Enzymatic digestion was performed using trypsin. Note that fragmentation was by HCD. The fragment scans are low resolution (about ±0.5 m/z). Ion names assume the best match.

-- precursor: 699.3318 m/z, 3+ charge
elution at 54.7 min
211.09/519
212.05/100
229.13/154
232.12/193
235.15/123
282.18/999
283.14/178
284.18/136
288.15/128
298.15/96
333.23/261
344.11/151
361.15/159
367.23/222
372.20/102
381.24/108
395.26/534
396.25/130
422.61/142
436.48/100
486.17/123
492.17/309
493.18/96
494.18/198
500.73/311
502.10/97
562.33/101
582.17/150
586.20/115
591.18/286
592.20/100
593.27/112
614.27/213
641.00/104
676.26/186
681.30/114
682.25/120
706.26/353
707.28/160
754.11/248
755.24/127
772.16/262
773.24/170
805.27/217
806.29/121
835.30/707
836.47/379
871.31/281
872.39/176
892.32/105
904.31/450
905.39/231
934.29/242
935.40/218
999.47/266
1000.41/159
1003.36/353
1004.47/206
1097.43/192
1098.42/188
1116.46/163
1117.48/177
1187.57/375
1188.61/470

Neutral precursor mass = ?
2094.974 Da, obtained as 3 × (m/z − 1.00728).

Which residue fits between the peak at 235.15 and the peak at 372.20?
The spacing comes out at 137.05. That corresponds to histidine (H), residue mass 137.06.

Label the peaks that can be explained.
232.12 = y2, 361.15 = y3, 492.17 = y4, 591.18 = y5, 706.26 = y6, 835.30 = y7, 934.29 = y8, 1097.43 = y9, 235.15 = b2, 372.20 = b3, 614.27 = b5, 871.31 = b8, 999.47 = b9, 500.73 = b9^2+, 582.17 = b10^2+, 586.20 = a5, 344.11 = a3 or y3-NH3, 493.18 = y4 isotope, 592.20 = y5 isotope, 707.28 = y6 isotope, 836.47 = y7 isotope, 872.39 = b8 isotope, 1000.41 = b9 isotope

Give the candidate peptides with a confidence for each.
YAHEISAVQYVEDVMEGR
Probability: 99%